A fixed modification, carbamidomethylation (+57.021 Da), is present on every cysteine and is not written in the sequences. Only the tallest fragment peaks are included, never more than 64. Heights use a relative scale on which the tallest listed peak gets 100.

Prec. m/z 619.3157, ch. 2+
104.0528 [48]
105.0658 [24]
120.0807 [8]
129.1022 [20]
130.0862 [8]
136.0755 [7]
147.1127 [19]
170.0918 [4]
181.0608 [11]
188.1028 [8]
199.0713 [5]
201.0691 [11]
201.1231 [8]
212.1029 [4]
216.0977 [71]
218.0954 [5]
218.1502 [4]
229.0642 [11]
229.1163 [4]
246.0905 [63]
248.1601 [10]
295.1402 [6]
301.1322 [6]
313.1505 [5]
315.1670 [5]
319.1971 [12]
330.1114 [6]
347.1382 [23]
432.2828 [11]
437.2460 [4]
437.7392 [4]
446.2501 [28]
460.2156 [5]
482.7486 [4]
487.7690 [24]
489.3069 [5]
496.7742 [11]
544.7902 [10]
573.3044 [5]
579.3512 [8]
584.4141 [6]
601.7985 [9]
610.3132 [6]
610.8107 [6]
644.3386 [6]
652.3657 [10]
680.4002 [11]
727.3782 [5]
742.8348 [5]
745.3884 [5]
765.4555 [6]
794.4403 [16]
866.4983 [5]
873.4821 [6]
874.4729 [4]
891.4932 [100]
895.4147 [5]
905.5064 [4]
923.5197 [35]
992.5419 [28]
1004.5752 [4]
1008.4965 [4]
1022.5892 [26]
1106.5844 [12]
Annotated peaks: y1 +K = 147.1127; y2 +T = 248.1601; y3 +A = 319.1971; y4 +L = 432.2828; y5 +F = 579.3512; y6 +T = 680.4002; y7 +N = 794.4403; y8 +P = 891.4932; y8++ = 446.2501; y9 +T = 992.5419; y9++ = 496.7742; y10 +N = 1106.5844; b2 +MN = 246.0905; b3 +T = 347.1382; y1-H2O = 129.1022; y1-NH3 = 130.0862; y8-H2O = 873.4821; y8-NH3 = 874.4729; y8-H2O++ = 437.2460; y8-NH3++ = 437.7392; y9-H2O++ = 487.7690; y10-H2O++ = 544.7902; b2-NH3 = 229.0642; b3-NH3 = 330.1114; a2 = 218.0954; prec-H2O++ = 610.3132; int. PN = 212.1029; int. NTP-H2O = 295.1402; int. NTP = 313.1505; int. PNTF = 460.2156; int. PNTFL = 573.3044; int. PNTFLA = 644.3386; M immonium = 104.0528; F immonium = 120.0807; prec-H2O++ iso1 = 610.8107
Proposed peptides:
1. MNTPNTFLATK: firm, 99%
Formula: C54H88N14O17S | Matched intensity: 64% | Backbone bonds with an ion: 10 of 10 | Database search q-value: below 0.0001 | Order not fixed by the main ion series: none
Probable co-eluting peptide: SQVGTLYGTLAK [z=2] - b2 = 216.0977; y2 = 218.1502; b3 = 315.1670; y5 = 489.3069; y6 = 652.3657; y7 = 765.4555; y8 = 866.4983; y9 = 923.5197; y10 = 1022.5892

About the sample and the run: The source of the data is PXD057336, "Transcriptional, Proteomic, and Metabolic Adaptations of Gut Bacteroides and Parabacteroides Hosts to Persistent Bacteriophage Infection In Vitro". The protease used was trypsin. Recorded with HCD fragmentation (instrument: Orbitrap Exploris 480).